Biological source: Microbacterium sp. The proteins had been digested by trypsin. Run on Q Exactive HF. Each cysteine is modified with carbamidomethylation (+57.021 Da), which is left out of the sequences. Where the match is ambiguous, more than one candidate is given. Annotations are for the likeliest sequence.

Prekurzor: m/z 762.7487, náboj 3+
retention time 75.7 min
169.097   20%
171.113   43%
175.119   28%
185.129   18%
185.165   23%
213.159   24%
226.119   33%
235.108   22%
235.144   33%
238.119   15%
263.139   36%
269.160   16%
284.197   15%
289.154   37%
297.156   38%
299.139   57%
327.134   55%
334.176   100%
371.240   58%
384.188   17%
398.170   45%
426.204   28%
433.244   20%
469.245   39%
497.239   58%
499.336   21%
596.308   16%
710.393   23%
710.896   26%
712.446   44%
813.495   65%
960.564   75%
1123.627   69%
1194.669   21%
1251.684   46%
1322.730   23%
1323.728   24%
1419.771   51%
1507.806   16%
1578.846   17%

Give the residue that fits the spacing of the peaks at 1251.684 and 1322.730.
They sit 71.046 apart, and that matches alanine (A) (residue mass 71.037).

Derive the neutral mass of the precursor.
2285.224 Da [(m/z − 1.00728) × 3].

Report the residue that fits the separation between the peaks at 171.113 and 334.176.
The gap equals 163.063 and corresponds to tyrosine (Y), which has a residue mass of 163.063.

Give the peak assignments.
175.119: y1, 371.240: y3, 499.336: y4, 712.446: y7, 813.495: y8, 960.564: y9, 1123.627: y10, 1194.669: y11, 1251.684: y12, 1322.730: y13, 1419.771: y14, 710.393: y14++, 171.113: b2, 334.176: b3, 497.239: b4, 596.308: b5, 469.245: a4, 169.097: internal-PA, 185.129: internal-IA, 185.165: internal-VI-CO, 213.159: internal-VI, 226.119: internal-PAG, 235.108: internal-AY, 235.144: internal-YV-CO, 263.139: internal-YV, 284.197: internal-VIA, 297.156: internal-PAGA, 299.139: internal-YY-CO, 327.134: internal-YY, 398.170: internal-AYY, 426.204: internal-YYV, 710.896: y14++ iso1, 1323.728: y13 iso1

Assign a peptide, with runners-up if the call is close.
  VAYYVIASPAGAYFTGGVKPVR, 0.99

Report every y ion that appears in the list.
y1, y3, y4, y7, y8, y9, y10, y11, y12, y13 and y14.

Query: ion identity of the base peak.
The ion b3 accounts for m/z 334.176: the first 3 residues (VAY), charge 1+.

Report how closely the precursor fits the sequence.
Error +1.5 ppm vs. calculated m/z 762.7476.